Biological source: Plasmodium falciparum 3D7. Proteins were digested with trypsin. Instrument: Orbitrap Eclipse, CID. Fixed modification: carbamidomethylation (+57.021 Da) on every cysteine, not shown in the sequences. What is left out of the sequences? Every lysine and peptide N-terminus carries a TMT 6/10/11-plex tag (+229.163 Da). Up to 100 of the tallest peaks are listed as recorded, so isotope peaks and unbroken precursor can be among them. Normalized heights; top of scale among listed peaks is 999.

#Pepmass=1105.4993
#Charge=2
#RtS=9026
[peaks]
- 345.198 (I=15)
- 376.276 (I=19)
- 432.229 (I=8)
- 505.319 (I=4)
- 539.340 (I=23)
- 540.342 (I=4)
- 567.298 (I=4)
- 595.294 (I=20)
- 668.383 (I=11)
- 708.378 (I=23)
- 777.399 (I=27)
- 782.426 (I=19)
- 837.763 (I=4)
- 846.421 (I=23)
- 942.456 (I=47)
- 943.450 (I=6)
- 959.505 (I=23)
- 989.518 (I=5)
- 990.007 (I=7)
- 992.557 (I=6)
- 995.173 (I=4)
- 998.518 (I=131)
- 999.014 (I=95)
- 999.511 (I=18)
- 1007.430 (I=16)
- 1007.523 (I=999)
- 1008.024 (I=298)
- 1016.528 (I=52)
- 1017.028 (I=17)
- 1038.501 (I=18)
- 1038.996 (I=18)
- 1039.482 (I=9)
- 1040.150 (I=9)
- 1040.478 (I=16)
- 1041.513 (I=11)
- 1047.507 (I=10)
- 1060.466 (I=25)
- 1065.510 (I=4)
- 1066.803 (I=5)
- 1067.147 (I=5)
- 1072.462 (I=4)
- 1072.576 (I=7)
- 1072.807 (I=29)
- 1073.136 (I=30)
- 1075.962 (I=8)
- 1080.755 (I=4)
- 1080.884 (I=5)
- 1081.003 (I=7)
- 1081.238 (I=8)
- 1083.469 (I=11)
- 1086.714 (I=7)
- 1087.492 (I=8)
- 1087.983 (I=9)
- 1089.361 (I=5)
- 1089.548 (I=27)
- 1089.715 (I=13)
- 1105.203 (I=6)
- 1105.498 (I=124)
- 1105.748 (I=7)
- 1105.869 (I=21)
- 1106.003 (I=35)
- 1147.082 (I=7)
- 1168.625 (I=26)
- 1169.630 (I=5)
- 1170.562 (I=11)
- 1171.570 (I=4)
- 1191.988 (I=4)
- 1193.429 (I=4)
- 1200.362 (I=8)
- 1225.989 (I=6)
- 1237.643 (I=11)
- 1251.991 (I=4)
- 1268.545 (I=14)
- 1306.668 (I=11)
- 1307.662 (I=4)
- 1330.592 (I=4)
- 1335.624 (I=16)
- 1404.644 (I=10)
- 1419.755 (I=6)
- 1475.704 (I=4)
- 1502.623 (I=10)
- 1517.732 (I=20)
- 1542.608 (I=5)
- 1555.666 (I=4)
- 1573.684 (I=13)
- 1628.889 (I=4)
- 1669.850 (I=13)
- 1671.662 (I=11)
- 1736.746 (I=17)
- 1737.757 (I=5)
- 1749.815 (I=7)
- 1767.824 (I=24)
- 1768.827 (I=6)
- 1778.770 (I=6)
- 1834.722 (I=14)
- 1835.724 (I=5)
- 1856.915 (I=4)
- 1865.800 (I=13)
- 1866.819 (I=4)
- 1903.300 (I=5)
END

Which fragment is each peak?
376.276 → y1
539.340 → y2
668.383 → y3
782.426 → y4
942.456 → y5
1168.625 → y7
1335.624 → y8
1502.623 → y9
1778.770 → y11
1865.800 → y12
345.198 → b1
432.229 → b2
595.294 → b3
708.378 → b4
1268.545 → b8
1542.608 → b10
1671.662 → b11
1834.722 → b12
1237.643 → y8-H3PO4
1404.644 → y9-H3PO4
1517.732 → y10-H3PO4
1767.824 → y12-H3PO4
777.399 → b5-H3PO4
1170.562 → b8-H3PO4
1330.592 → b9-H3PO4
1573.684 → b11-H3PO4
1736.746 → b12-H3PO4
567.298 → a3
1105.498 → parent(2+)
540.342 → y2+i
1106.003 → parent(2+)+i
1169.630 → y7+i
1171.570 → b8-H3PO4+i
1737.757 → b12-H3PO4+i
1768.827 → y12-H3PO4+i
1835.724 → b12+i
1866.819 → y12+i

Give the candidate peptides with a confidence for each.
- DSYIS[+79.9663]S[+79.9663]LLCNEYK [99%]

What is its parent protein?
Metacaspase-2 (MCA2, Q8IL84), residues 1374 to 1386.

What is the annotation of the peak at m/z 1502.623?
The signal at m/z 1502.623 corresponds to y9, namely the last 9 residues (SSLLCNEYK), charge 1+.

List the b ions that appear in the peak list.
b1, b2, b3, b4, b8, b10, b11 and b12.